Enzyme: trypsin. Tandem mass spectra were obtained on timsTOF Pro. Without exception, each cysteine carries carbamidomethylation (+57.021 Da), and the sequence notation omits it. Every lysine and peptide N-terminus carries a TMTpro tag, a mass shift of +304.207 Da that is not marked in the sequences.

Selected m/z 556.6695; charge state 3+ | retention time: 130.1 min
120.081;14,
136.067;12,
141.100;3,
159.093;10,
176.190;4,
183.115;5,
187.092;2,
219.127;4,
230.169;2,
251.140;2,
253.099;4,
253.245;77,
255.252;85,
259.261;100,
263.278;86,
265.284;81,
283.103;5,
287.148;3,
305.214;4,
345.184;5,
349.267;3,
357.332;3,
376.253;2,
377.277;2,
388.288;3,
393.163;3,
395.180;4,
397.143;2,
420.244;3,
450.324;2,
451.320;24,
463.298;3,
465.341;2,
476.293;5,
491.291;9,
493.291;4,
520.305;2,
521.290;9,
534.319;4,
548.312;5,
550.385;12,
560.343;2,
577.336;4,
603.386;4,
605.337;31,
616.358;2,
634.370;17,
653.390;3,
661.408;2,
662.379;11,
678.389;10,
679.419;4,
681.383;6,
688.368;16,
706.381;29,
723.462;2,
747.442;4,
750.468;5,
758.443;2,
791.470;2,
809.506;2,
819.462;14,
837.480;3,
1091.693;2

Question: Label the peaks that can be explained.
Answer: 605.34 is b2 | 706.38 is b3 | 451.32 is y1 | 688.37 is b3-H2O | 819.46 is b4 | 550.39 is y2 | 678.39 is a3 | 159.09 is imm(W) | 491.29 is b1 | 750.47 is y4 | 679.42 is y3 | 577.34 is a2 | 305.21 is whole tag | 463.30 is a1 | 791.47 is a4 | 661.41 is y3-H2O

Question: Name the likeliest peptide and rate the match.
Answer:
#1 WNTLVAEVK	near certain